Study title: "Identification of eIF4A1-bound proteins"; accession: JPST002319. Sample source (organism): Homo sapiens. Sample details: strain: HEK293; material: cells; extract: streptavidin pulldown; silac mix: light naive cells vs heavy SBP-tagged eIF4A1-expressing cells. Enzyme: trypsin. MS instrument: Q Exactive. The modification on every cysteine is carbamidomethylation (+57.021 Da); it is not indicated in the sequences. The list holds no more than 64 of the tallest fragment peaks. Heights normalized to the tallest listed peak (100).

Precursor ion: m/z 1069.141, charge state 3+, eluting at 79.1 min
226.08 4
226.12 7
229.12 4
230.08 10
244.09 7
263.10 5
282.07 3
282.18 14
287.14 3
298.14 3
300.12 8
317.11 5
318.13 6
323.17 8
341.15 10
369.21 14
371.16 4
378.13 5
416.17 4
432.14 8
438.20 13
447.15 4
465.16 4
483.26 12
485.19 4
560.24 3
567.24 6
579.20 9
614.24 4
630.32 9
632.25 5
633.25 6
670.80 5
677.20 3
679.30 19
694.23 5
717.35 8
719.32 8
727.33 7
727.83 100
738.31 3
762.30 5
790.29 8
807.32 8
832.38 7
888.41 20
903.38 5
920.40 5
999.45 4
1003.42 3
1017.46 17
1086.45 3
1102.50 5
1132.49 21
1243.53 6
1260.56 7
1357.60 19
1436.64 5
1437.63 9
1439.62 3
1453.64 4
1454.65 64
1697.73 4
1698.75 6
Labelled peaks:
y2 +PR[+10.0083]	282.18
y3 +S	369.21
y4 +N	483.26
y5 +F	630.32
y6 +S	717.35
y8 +GN	888.41
y9 +E	1017.46
y10 +D	1132.49
y11 +Q	1260.56
y12 +P	1357.60
y12^2+	679.30
y13 +P	1454.65
y13^2+	727.83
y15 +NE	1697.73
b2 +DN	230.08
b3 +S	317.11
b4 +D	432.14
b5 +F	579.20
b6 +D	694.23
b7 +L	807.32
b8 +L	920.40
b13	1437.63
y9-H2O	999.45
y11-NH3	1243.53
y13-H2O	1436.64
y13-NH3^2+	719.32
b6-NH3	677.20
b7-NH3	790.29
b8-NH3	903.38
b10-H2O	1102.50
int. NE-H2O	226.08
int. PQ	226.12
int. DL	229.12
int. NE	244.09
int. DF	263.10
int. TAN	287.14
int. SET-H2O	300.12
int. SET	318.13
int. PPQ	323.17
int. NEP	341.15
int. DFD	378.13
int. ETAN	416.17
int. NEPP	438.20
int. SDFD	465.16
int. PPQDE	567.24
Candidate: DNSDFDLLTVSETANEPPQDEGNSFNSPR[+10.0083]
Estimated confidence: almost certain
Modifications: a heavy SILAC label on R29 | Chemical formula: C127[13C]6H199N33[15N]4O55 | Share of listed intensity explained: 86% | Bonds covered: 20 of 28 | Protein: Eukaryotic translation initiation factor 3 subunit D (EIF3D, O15371) | Residues: 282-310 | Species: Homo sapiens | Measured neutral mass: 3204.401 Da | Order taken from the database: D1-N2, T9-T13, N15-E16, G22-N23, P28-R29